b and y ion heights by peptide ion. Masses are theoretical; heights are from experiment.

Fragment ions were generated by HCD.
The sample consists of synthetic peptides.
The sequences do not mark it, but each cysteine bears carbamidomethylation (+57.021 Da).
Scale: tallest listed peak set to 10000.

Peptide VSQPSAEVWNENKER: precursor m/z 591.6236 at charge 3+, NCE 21
175.119;20 y(1)
187.108;501 b(2)
273.653;7 y(4)(2+)
304.162;9 y(2)
315.166;374 b(3)
338.175;10 y(5)(2+)
395.196;30 y(6)(2+)
412.219;19 b(4)
488.236;111 y(7)(2+)
537.770;165 y(8)(2+)
546.299;13 y(4)
570.288;13 b(6)
602.291;204 y(9)(2+)
637.810;114 y(10)(2+)
675.342;9 y(5)
681.326;337 y(11)(2+)
699.331;13 b(7)
729.852;10000 y(12)(2+)
789.385;22 y(6)
793.882;1218 y(13)(2+)
837.398;1292 y(14)(2+)
975.464;22 y(7)
1074.533;11 y(8)

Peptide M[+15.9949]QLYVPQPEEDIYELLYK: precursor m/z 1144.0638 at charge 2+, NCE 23
276.101;1285 b(2)
310.176;199 y(2)
389.185;2196 b(3)
423.260;325 y(3)
552.249;3533 b(4)
651.317;10000 b(5)
665.387;105 y(5)
748.370;130 b(6)
818.909;609 y(13)(2+)
828.450;182 y(6)
868.443;204 y(14)(2+)
876.428;931 b(7)
1411.699;1135 y(11)
1636.810;5630 y(13)
1735.879;465 y(14)
1898.942;159 y(15)

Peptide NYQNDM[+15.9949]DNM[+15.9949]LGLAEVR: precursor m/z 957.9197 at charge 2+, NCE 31
175.119;3887 y(1)
274.187;5732 y(2)
278.114;2407 b(2)
403.230;5693 y(3)
406.172;3335 b(3)
474.267;7505 y(4)
587.351;2389 y(5)
644.373;10000 y(6)
757.457;3647 y(7)
904.492;952 y(8)
1018.535;2046 y(9)
1133.562;1863 y(10)
1280.597;617 y(11)

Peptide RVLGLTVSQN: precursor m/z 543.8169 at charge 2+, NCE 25
133.061;3613 y(1)
256.177;570 b(2)
261.119;2554 y(2)
320.711;546 b(6)(2+)
348.151;3306 y(3)
369.261;1228 b(3)
370.245;621 b(7)(2+)
413.761;2302 b(8)(2+)
447.220;1138 y(4)
539.366;4111 b(5)
548.267;1680 y(5)
640.414;5474 b(6)
661.352;3408 y(6)
739.482;10000 b(7)
826.515;4692 b(8)

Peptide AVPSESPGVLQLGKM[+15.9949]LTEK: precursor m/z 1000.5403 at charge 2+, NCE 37
147.113;4080 y(1)
171.113;3015 b(2)
268.166;800 b(3)
276.155;3315 y(2)
377.203;7207 y(3)
490.287;4175 y(4)
571.272;1072 b(6)
588.836;2336 y(10)(2+)
637.323;3379 y(5)
666.881;1403 y(12)(2+)
715.408;10000 y(13)(2+)
758.924;2285 y(14)(2+)
765.417;1276 y(6)
822.439;6958 y(7)
823.445;2372 y(15)(2+)
866.961;757 y(16)(2+)
915.487;4946 y(17)(2+)
935.523;6787 y(8)
1063.582;4004 y(9)
1065.557;824 b(11)
1176.666;7686 y(10)
1275.734;1482 y(11)
1332.755;1986 y(12)
1429.808;9937 y(13)
1516.840;1366 y(14)
1732.915;894 y(16)

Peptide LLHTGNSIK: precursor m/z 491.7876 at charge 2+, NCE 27
147.113;750 y(1)
227.175;523 b(2)
260.197;115 y(2)
347.229;65 y(3)
362.193;76 b(7)(2+)
364.234;1238 b(3)
378.704;10000 y(7)(2+)
418.735;10 b(8)(2+)
435.246;1615 y(8)(2+)
461.272;54 y(4)
465.282;289 b(4)
518.293;717 y(5)
522.303;23 b(5)
619.341;2167 y(6)
636.346;74 b(6)
723.378;389 b(7)
756.400;2086 y(7)
836.462;157 b(8)
869.484;133 y(8)

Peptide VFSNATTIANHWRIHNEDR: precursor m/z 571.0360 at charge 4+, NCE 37
175.119;9077 y(1)
247.144;1705 b(2)
290.146;2546 y(2)
470.241;660 y(7)(2+)
520.931;526 y(12)(3+)
533.231;789 y(4)
563.281;2166 y(8)(2+)
620.304;482 b(6)
631.810;1632 y(9)(2+)
670.290;731 y(5)
688.832;2312 y(10)(2+)
724.351;10000 y(11)(2+)
780.893;5708 y(12)(2+)
783.374;1104 y(6)
831.416;8945 y(13)(2+)
881.940;7280 y(14)(2+)
917.459;4290 y(15)(2+)
974.480;1259 y(16)(2+)
1017.996;589 y(17)(2+)

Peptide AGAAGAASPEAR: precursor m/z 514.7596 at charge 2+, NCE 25
129.066;403 b(2)
175.119;380 y(1)
200.103;4160 b(3)
246.156;227 y(2)
271.140;3567 b(4)
328.162;1835 b(5)
379.693;364 y(8)(2+)
399.199;3254 b(6)
415.212;1295 y(9)(2+)
450.730;554 y(10)(2+)
470.236;2091 b(7)
472.251;2920 y(4)
479.241;505 y(11)(2+)
557.268;757 b(8)
559.283;5806 y(5)
630.321;7900 y(6)
701.358;3135 y(7)
758.379;10000 y(8)
829.416;2242 y(9)

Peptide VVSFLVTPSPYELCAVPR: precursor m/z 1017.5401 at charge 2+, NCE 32
175.119;181 y(1)
199.144;1068 b(2)
272.172;1302 y(2)
286.176;729 b(3)
371.240;225 y(3)
433.245;482 b(4)
442.277;225 y(4)
546.329;1776 b(5)
552.779;366 y(9)(2+)
596.295;107 y(10)(2+)
602.308;345 y(5)
644.821;252 y(11)(2+)
695.345;164 y(12)(2+)
715.392;687 y(6)
746.445;166 b(7)
844.435;174 y(7)
1007.498;114 y(8)
1104.551;1077 y(9)
1191.583;668 y(10)
1288.635;10000 y(11)
1389.683;4690 y(12)
1488.752;2305 y(13)
1601.836;518 y(14)
1748.904;42 y(15)
1835.936;37 y(16)

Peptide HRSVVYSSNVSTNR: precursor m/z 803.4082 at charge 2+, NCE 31
175.119;5601 y(1)
294.167;4575 b(2)
579.336;1667 b(5)
734.879;3359 y(13)(2+)
777.385;2556 y(7)
864.417;2123 y(8)
1027.480;1771 y(9)
1030.506;2068 b(9)
1126.549;1505 y(10)
1225.617;2710 y(11)
1312.649;10000 y(12)
1431.698;2849 b(13)

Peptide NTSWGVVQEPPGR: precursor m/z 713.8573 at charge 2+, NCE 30
175.119;220 y(1)
216.098;4502 b(2)
232.140;122 y(2)
303.130;514 b(3)
329.193;544 y(3)
426.246;10000 y(4)
546.231;424 b(5)
555.289;1742 y(5)
562.796;444 y(10)(2+)
606.312;143 y(11)(2+)
645.299;396 b(6)
683.347;3870 y(6)
744.367;141 b(7)
782.416;7148 y(7)
881.484;2040 y(8)
938.505;9448 y(9)
1124.585;3831 y(10)
1211.617;2739 y(11)